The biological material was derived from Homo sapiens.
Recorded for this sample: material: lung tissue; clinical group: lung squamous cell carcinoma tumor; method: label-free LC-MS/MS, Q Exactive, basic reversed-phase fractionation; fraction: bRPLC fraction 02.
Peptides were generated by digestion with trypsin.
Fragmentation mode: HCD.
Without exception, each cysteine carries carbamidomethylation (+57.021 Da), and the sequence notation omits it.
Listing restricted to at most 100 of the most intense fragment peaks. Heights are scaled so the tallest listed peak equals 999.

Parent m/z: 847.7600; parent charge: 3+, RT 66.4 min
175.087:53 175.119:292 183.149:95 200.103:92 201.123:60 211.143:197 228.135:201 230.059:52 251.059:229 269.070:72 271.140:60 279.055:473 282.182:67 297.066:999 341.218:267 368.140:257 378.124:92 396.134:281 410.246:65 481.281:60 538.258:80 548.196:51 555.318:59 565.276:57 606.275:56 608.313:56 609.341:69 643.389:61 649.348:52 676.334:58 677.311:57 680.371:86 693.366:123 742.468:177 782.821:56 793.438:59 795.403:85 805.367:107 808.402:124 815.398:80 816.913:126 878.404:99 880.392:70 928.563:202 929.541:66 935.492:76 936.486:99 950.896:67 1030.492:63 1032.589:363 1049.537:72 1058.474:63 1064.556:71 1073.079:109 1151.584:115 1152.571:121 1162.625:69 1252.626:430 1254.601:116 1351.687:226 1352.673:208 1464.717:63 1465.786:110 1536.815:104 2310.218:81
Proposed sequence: CHVPLAQ(deam)AQALVTSELEKFQDR, probability 70%; or CHVPLAQAQ(deam)ALVTSELEKFQDR, probability 20%
These differ only in where the modification sits.
Species: Homo sapiens; Observed mass: 2540.258 Da
Peaks accounted for for the leading candidate:
175.119,y1
565.276,y4
693.366,y5
935.492,y7
1064.556,y8
1151.584,y9
1252.626,y10
1351.687,y11
676.334,y11(2+)
1073.079,y19(2+)
878.404,b8